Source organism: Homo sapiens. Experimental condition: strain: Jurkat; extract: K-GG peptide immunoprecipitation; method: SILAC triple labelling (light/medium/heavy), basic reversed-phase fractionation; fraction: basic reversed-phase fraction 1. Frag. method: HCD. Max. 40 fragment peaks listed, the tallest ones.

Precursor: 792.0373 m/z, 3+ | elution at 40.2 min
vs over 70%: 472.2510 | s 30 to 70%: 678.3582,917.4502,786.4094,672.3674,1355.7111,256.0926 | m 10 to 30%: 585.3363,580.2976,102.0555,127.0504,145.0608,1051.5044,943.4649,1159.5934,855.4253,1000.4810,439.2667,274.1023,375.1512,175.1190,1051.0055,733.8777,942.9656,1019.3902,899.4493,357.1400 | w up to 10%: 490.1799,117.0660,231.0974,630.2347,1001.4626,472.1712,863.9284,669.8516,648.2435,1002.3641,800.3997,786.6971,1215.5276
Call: GSETDSAQDQPVKMN[Deamidated]SLPAERI
Estimated probability: 0.90
Theoretical neutral mass: 2373.1118 Da
Error: -9.2 ppm
Matched intensity: 63%
Organism: Homo sapiens
Neutral mass: 2373.090 Da
Stretches of unproven order: G1-S2, Q8-Q10, P11-V12, K13-L17, P18-I22
Fragment ions: imm(E) 102.06, a2 117.07, b2-18 127.05, b2 145.06, int. ET 231.10, b3-18 256.09, b3 274.10, b4-18 357.14, b4 375.15, b5-18 472.17, b5 490.18, y10^2 580.30, y5 585.34, b7-18 630.23, b7 648.24, y12-17^2 669.85, y12^2 678.36, y13-17^2 733.88, y15-17^2 855.43, y15^2 863.93, y16^2 899.45, y17^2 942.97, y17^2 13C 943.46, y18^2 1000.48, b10-17 1002.36, b10 1019.39, y19^2 1051.01, y19^2 13C 1051.50, y10 1159.59, b12 1215.53, y12 1355.71